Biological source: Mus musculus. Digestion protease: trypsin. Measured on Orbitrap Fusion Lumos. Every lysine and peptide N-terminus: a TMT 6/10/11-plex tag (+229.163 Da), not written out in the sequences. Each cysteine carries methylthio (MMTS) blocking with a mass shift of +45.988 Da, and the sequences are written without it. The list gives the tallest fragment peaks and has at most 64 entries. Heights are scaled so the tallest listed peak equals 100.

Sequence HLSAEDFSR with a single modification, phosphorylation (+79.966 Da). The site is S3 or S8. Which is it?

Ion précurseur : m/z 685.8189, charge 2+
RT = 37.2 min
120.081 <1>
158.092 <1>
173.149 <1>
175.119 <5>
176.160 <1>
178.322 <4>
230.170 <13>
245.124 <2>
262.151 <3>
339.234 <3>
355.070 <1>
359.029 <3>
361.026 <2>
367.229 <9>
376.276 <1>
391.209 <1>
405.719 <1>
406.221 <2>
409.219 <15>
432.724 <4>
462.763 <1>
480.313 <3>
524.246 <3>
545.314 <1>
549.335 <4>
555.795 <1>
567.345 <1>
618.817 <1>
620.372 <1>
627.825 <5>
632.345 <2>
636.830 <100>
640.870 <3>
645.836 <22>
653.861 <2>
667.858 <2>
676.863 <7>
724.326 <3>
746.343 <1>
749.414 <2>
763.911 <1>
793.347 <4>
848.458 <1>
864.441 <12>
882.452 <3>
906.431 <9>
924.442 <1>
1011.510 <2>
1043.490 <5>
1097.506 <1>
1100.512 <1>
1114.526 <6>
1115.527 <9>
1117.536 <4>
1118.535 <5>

It is S3, and not S8, that fits y3 at 409.219, y4 at 524.246 and y6 at 724.326. HLS[Phospho]AEDFSR, with S3 as the site.

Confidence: 0.99
Identified fragments:
120.08 → imm F
158.09 → y1-NH3
175.12 → y1
230.17 → tag ion
245.12 → y2-NH3
262.15 → y2
339.23 → a1
367.23 → b1
391.21 → y3-H2O
409.22 → y3
432.72 → b6-H3PO4++
480.31 → b2
524.25 → y4
549.34 → b3-H3PO4
620.37 → b4-H3PO4
636.83 → parent-H3PO4++
724.33 → y6
749.41 → b5-H3PO4
793.35 → y7-H3PO4
864.44 → b6-H3PO4
906.43 → y8-H3PO4
1011.51 → b7-H3PO4